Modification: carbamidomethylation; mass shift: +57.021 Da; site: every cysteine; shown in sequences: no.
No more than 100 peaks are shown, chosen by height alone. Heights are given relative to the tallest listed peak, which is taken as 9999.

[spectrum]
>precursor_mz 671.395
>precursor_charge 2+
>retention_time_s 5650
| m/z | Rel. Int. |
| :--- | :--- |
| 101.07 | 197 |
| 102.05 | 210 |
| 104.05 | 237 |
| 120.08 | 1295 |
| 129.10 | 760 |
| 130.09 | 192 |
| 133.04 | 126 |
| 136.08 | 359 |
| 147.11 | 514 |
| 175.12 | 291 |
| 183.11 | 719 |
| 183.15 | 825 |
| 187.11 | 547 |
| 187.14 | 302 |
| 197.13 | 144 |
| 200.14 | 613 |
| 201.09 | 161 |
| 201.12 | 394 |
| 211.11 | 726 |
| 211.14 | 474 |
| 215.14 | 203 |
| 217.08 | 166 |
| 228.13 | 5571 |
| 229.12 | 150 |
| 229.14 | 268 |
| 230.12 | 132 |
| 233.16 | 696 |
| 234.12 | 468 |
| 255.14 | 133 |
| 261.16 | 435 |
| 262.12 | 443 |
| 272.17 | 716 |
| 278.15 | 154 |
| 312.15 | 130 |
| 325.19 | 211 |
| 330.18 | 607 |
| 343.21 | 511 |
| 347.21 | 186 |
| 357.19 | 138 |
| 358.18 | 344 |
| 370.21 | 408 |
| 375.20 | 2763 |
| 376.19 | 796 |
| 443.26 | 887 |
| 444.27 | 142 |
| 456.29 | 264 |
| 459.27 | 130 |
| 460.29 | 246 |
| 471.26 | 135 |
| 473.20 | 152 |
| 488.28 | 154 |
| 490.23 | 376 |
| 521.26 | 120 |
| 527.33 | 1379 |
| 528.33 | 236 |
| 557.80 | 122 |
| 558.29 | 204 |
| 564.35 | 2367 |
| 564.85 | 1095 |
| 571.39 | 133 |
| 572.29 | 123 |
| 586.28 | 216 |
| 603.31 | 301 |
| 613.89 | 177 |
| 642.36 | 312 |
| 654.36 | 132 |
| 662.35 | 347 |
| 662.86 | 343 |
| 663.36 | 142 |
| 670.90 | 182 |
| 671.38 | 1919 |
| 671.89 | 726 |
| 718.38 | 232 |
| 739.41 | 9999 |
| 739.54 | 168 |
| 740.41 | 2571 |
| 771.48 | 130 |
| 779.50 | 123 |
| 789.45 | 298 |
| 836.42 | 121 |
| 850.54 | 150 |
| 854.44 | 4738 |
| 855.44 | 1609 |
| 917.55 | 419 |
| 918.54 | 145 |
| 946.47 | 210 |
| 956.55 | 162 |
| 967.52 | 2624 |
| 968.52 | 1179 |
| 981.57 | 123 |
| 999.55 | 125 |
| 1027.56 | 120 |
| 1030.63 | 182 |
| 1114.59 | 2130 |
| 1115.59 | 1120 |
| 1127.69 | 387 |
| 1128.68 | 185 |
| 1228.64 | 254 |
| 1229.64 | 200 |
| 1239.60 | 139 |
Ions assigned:
y1 +K	147.11
y2 +M	278.15
y7	789.45
y8 +K	917.55
y8 2+	459.27
y9 +L	1030.63
y10 +P	1127.69
y10 2+	564.35
y11 2+ +V	613.89
b3 +DVP	312.15
y1-H2O	129.10
y1-NH3	130.09
y4-H2O	444.27
a2	187.11
Imm-M	104.05
y10 2+ 13C	564.85
y8 13C	918.54
y10 13C	1128.68
Matches:
  DVPLKDVLLAMK, probability 90%
Chemical formula: C61H108N14O17S
Calculated mass: 1340.7738 Da
Explained intensity: 12%
Cleavages seen: 7 of 11
Peptide ends: one end was not made by the enzyme

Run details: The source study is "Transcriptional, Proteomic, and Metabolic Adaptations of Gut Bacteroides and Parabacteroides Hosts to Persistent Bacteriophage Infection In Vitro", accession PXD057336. Digestion of the proteins employed trypsin. Fragmentation: HCD; instrument: Orbitrap Exploris 480.